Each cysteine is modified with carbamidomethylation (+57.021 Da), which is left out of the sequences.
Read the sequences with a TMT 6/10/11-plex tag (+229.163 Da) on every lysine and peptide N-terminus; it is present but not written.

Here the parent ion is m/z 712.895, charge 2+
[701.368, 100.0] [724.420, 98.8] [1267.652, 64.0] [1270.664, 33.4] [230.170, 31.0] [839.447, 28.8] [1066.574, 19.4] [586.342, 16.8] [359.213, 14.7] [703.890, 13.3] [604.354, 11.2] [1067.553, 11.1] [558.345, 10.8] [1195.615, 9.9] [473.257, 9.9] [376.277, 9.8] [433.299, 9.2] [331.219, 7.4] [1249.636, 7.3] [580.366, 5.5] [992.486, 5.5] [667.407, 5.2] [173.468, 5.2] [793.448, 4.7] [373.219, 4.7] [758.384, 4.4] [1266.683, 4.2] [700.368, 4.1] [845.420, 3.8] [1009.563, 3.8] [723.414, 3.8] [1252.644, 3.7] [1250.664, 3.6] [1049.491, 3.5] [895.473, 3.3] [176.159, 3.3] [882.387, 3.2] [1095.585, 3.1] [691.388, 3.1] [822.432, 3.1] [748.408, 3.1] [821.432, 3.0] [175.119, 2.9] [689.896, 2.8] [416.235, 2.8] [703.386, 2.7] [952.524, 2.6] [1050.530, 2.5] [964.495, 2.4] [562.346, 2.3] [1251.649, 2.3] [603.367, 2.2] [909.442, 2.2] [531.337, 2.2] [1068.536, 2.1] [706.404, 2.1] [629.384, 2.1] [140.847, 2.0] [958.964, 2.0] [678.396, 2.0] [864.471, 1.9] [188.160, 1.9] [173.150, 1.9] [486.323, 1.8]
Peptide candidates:
1. EGGLN[+0.9840]GSFGK (very strong)
PTMs: deamidation on N5 | Theoretical neutral mass: 1423.7713 Da | Explained intensity: 63% | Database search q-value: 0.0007 | Stretches of unproven order: none
Matched peaks:
[701.368, 100.0] [b5] [724.420, 98.8] [y5] [1267.652, 64.0] [n/a] [1270.664, 33.4] [n/a] [230.170, 31.0] [whole tag] [839.447, 28.8] [y6] [1066.574, 19.4] [y9] [586.342, 16.8] [b4] [359.213, 14.7] [b1] [703.890, 13.3] [precursor-H2O++] [604.354, 11.2] [n/a] [1067.553, 11.1] [n/a] [558.345, 10.8] [a4] [1195.615, 9.9] [n/a] [473.257, 9.9] [b3] [376.277, 9.8] [y1] [433.299, 9.2] [y2] [331.219, 7.4] [a1] [1249.636, 7.3] [n/a] [580.366, 5.5] [y3] [992.486, 5.5] [b8] [667.407, 5.2] [n/a] [173.468, 5.2] [n/a] [793.448, 4.7] [n/a] [373.219, 4.7] [n/a] [758.384, 4.4] [b6] [1266.683, 4.2] [n/a] [700.368, 4.1] [n/a] [845.420, 3.8] [b7] [1009.563, 3.8] [y8] [723.414, 3.8] [n/a] [1252.644, 3.7] [n/a] [1250.664, 3.6] [n/a] [1049.491, 3.5] [n/a] [895.473, 3.3] [n/a] [176.159, 3.3] [n/a] [882.387, 3.2] [n/a] [1095.585, 3.1] [n/a] [691.388, 3.1] [n/a] [822.432, 3.1] [y6-H2O isotope] [748.408, 3.1] [n/a] [821.432, 3.0] [y6-H2O] [175.119, 2.9] [n/a] [689.896, 2.8] [n/a] [416.235, 2.8] [b2] [703.386, 2.7] [n/a] [952.524, 2.6] [y7] [1050.530, 2.5] [n/a] [964.495, 2.4] [a8] [562.346, 2.3] [n/a] [1251.649, 2.3] [n/a] [603.367, 2.2] [n/a] [909.442, 2.2] [n/a] [531.337, 2.2] [n/a] [1068.536, 2.1] [n/a] [706.404, 2.1] [y5-H2O] [629.384, 2.1] [n/a] [140.847, 2.0] [n/a] [958.964, 2.0] [n/a] [678.396, 2.0] [n/a] [864.471, 1.9] [n/a] [188.160, 1.9] [n/a] [173.150, 1.9] [n/a] [486.323, 1.8] [n/a]

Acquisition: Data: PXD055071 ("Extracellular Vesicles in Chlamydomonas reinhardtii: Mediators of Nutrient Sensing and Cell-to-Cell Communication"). Biological source: Chlamydomonas reinhardtii. The sample: material: extracellular vesicles from culture medium. Digestion: trypsin. Fragment spectra were generated by HCD and measured on Orbitrap Fusion.